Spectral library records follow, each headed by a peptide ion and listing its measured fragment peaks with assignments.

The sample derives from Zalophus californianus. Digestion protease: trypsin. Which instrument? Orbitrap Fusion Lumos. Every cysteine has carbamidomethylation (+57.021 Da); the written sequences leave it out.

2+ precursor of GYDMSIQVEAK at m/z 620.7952
101.071:12 imm(Q)
110.071:18
120.081:30
129.102:40 y1-H2O
130.065:7
130.087:11 y1-NH3
133.044:9
136.065:6
136.076:100 imm(Y)
143.118:7
147.113:21 y1
157.134:6
159.092:9
173.129:30
175.119:49
183.150:12
185.093:8
185.166:9
187.071:9
187.145:33
193.098:61 a2
197.129:6
200.139:7 y2-H2O
201.124:21 y2-NH3
203.103:6
203.123:6
211.145:9
215.139:14
218.150:6 y2
221.093:17 b2
226.119:17
226.156:10
228.137:7
230.077:7
233.093:12
244.166:41
249.160:10
251.103:12
253.120:6
254.152:10
257.126:8
258.145:6
266.126:6
279.099:20
285.133:6
286.140:7
294.182:26
296.161:7
298.176:8
325.189:10
326.172:26
329.185:10 y3-H2O
336.121:23 b3
339.204:15
350.138:8
367.234:11
370.175:9
387.202:8
395.233:7
409.208:11
410.212:14
434.246:8
446.256:19
474.244:11
523.294:8
574.324:8 y5
600.319:22
602.341:11
635.335:12
665.405:17
685.332:8
700.343:7
711.381:9
714.941:17
716.868:25
722.340:7
758.861:6
766.384:10
766.888:12
771.481:8
773.407:22
773.918:12
774.438:23 y7
780.433:7
781.876:6
815.919:6
822.912:11
829.948:10
831.410:15
862.520:7
870.528:8
880.482:7
905.477:13 y8
955.569:8
1019.517:7
1020.507:15 y9
1040.523:10
1055.511:9
1127.562:7
1156.554:7
Chance of being right: 0.99